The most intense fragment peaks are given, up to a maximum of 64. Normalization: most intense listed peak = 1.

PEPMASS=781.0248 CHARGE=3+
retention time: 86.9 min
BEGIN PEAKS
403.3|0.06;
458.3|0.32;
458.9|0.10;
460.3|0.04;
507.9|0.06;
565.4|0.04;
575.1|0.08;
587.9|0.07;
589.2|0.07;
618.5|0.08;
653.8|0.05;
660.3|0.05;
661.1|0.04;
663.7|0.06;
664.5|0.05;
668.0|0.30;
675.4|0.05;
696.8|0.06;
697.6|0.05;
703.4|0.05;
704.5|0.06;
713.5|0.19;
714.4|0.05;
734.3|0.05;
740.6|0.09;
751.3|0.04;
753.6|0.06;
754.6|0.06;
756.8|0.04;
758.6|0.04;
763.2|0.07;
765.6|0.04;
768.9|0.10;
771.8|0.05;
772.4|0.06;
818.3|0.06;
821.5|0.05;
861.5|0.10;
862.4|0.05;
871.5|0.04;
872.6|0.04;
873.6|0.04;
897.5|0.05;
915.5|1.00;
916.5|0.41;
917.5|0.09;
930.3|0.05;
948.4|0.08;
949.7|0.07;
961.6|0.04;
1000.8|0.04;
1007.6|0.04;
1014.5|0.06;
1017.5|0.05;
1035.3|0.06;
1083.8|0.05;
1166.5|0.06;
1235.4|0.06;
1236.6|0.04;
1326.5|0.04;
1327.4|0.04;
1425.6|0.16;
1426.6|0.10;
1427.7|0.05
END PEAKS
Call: GLTFQQN[Deamidated]ASSMC[Carbamidomethyl]VPDQDTAIR picked at isotope +1, probability 0.90
Modified residues: deamidation on N7 and carbamidomethylation on C12
Intensity explained: 56%
Bond coverage: 10 of 20
Stretches of unproven order: G1-F4, N7-A8, S10-M11, Q16-D17, T18-R21
Annotated peaks: y8++ = 458.3, y4+ = 460.3, y10++ = 587.9, b6+ = 675.4, y12++ = 696.8, y6+ = 703.4, b13++ = 713.5, y13++ = 740.6, b7-H2O+ = 772.4, y7+ = 818.3, b8+ = 861.5, b8+ 13C = 862.4, y8+ = 915.5, y8+ 13C = 916.5, b9+ = 948.4, y17++ = 961.6, y9+ = 1014.5, b10-H2O+ = 1017.5, b11+ = 1166.5, b12+ = 1326.5, b12+ 13C = 1327.4, b13+ = 1425.6, b13+ 13C = 1426.6

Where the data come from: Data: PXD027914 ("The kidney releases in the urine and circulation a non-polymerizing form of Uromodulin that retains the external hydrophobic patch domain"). The sample analysed here came from Homo sapiens. Sample details: method: Orbitrap Fusion Lumos, trypsin digest, CID. Proteolysis: trypsin. Frag. method: CID. Expect fragment mass errors of up to 0.5 m/z.